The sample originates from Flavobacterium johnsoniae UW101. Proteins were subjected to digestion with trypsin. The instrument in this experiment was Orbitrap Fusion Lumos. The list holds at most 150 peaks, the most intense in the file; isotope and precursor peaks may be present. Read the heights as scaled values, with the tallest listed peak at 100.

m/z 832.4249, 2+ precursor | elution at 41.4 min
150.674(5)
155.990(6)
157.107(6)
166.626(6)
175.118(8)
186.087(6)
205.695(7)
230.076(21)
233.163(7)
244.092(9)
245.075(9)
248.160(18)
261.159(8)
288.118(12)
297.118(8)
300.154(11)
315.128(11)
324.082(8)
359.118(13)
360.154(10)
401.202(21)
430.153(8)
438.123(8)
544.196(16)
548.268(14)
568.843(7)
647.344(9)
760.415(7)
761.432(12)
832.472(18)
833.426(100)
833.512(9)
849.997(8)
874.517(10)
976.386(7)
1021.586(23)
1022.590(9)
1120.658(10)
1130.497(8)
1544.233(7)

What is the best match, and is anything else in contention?
NDENAVFITADLITK (almost certain)

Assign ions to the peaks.
248.160: y2 | 761.432: y7 | 874.517: y8 | 1021.586: y9 | 1120.658: y10 | 230.076: b2 | 359.118: b3 | 544.196: b5 | 288.118: internal TAD | 297.118: internal ENA-H2O | 300.154: internal ADL | 315.128: internal ENA | 401.202: internal ITAD | 430.153: internal DENA | 1022.590: y9 isotope

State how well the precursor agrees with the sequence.
We calculate m/z 832.4305, so the error is -6.7 ppm.

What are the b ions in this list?
b2, b3 and b5.